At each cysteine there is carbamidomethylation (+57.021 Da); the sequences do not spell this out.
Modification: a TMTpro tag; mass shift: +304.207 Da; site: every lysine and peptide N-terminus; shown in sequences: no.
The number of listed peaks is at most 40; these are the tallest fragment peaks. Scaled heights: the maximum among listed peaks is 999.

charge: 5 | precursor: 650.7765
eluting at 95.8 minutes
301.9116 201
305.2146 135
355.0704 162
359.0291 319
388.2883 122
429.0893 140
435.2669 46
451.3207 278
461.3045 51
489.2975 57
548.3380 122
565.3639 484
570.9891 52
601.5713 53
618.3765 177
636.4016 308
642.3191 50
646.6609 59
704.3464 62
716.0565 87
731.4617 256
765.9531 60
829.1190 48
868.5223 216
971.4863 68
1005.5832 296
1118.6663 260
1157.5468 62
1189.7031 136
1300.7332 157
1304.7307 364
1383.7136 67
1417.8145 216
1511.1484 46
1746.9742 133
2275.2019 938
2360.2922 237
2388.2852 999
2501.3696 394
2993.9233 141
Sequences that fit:
- AEIIHHLADLLTDQRDEILLANK | confident
Modified residues: only the fixed ones
Mass error: +2.6 ppm
Share of listed intensity explained: 76%
Bond coverage: 17 of 22
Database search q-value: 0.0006
Peaks accounted for:
301.9116 201 ?
305.2146 135 cleaved tag
355.0704 162 ?
359.0291 319 ?
388.2883 122 ?
429.0893 140 ?
435.2669 46 ?
451.3207 278 y1
461.3045 51 ?
489.2975 57 ?
548.3380 122 y2-NH3
565.3639 484 y2
570.9891 52 ?
601.5713 53 ?
618.3765 177 b3
636.4016 308 y3
642.3191 50 ?
646.6609 59 ?
704.3464 62 ?
716.0565 87 b16+++
731.4617 256 b4
765.9531 60 b11++
829.1190 48 ?
868.5223 216 b5
971.4863 68 ?
1005.5832 296 b6
1118.6663 260 b7
1157.5468 62 ?
1189.7031 136 b8
1300.7332 157 ?
1304.7307 364 b9
1383.7136 67 ?
1417.8145 216 b10
1511.1484 46 ?
1746.9742 133 b13
2275.2019 938 b17
2360.2922 237 a18
2388.2852 999 b18
2501.3696 394 b19
2993.9233 141 ?

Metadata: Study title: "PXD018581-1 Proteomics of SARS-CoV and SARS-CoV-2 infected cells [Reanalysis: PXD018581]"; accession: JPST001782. Experimental condition: organism: Homo sapiens; strain: H1299; material: cells. Peptides were generated by digestion with trypsin. Which instrument? Q Exactive HF-X.